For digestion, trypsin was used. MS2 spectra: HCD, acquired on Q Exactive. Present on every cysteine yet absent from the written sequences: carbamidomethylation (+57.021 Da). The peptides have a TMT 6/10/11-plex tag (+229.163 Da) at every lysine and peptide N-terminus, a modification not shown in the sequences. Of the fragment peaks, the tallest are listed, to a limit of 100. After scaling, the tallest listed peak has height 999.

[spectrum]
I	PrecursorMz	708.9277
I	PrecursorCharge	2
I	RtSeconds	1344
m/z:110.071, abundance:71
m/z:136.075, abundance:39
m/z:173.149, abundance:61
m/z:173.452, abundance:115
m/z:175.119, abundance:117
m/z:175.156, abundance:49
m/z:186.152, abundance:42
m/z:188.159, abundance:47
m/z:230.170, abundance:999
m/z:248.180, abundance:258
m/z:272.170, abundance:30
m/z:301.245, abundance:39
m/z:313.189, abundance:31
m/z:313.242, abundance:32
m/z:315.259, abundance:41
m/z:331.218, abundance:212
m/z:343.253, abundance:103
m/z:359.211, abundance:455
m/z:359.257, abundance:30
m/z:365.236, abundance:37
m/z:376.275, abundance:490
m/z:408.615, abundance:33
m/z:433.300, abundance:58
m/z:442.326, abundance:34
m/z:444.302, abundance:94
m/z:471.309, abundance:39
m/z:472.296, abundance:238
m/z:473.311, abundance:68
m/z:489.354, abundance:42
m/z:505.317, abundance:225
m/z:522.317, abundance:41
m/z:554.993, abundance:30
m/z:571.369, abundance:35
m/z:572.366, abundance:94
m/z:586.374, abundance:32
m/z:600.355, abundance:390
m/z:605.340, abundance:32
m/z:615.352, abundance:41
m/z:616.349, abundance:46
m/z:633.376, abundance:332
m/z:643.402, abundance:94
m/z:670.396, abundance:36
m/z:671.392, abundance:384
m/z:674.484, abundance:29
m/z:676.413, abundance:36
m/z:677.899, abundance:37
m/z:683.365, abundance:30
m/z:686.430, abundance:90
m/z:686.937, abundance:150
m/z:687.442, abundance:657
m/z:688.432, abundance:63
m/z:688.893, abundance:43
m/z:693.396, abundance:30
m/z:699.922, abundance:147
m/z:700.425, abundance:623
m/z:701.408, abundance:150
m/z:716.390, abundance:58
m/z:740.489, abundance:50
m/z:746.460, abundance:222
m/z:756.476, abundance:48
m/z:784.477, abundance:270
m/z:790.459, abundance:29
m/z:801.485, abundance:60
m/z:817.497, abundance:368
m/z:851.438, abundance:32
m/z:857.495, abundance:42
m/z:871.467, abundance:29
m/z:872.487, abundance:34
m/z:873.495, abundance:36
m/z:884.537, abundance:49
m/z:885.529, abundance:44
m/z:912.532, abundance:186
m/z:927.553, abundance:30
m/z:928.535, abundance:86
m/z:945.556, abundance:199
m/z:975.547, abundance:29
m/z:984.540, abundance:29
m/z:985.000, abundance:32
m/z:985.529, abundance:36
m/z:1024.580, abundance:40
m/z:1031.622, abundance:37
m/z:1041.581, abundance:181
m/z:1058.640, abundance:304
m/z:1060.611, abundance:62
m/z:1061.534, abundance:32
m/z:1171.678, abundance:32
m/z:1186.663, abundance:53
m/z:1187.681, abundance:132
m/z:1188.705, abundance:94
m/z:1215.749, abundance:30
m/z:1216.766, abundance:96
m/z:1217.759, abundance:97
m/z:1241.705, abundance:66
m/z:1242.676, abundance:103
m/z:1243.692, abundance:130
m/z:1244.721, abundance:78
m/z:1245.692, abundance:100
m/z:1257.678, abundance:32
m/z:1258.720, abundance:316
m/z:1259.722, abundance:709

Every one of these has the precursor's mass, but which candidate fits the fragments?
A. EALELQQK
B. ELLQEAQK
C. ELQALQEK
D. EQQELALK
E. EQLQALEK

(C)

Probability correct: 99%
Labelled peaks: tag ion (230.170), internal LQA (313.189), a(1) (331.218), b(1) (359.211), y(1) (376.275), a(2) (444.302), b(2) (472.296), y(2) (505.317), b(3) (600.355), y(3)-NH3 (616.349), y(3) (633.376), b(4) (671.392), precursor-H2O++ (699.922), y(4) (746.460), a(5) (756.476), b(5) (784.477), y(5) (817.497), a(6) (884.537), b(6) (912.532), y(6)-H2O (927.553), y(6)-NH3 (928.535), y(6) (945.556), b(7) (1041.581), y(7) (1058.640)